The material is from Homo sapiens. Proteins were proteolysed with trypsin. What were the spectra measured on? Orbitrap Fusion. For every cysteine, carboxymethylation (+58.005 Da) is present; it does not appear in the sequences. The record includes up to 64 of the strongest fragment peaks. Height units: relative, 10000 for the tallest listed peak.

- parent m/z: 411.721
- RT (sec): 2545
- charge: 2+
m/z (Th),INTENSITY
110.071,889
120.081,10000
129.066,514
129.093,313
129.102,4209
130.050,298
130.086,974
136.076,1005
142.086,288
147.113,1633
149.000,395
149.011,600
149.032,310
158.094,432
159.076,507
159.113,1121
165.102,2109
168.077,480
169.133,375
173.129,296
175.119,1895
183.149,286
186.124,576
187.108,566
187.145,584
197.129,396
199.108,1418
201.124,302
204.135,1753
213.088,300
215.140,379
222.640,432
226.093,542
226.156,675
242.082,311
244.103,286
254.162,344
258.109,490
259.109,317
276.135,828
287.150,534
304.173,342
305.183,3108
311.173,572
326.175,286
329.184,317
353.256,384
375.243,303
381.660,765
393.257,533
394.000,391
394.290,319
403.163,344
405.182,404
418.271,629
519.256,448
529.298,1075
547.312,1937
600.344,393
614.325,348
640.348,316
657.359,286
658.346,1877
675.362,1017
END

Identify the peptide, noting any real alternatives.
#1 FQEITGK (near certain, 99%)

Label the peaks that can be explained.
- 147.113: y1
- 204.135: y2
- 305.183: y3
- 418.271: y4
- 547.312: y5
- 675.362: y6
- 276.135: b2
- 405.182: b3
- 129.102: y1-H2O
- 130.086: y1-NH3
- 186.124: y2-H2O
- 187.108: y2-NH3
- 201.124: y4-NH3++
- 529.298: y5-H2O
- 657.359: y6-H2O
- 658.346: y6-NH3
- 329.184: y6-H2O++
- 259.109: b2-NH3
- 159.076: internal TG
- 187.145: internal IT-CO
- 197.129: internal IT-H2O
- 215.140: internal IT
- 258.109: internal QE
- 120.081: F immonium

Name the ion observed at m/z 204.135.
m/z 204.135 is labelled y2, which refers to the last 2 residues (GK), charge 1+.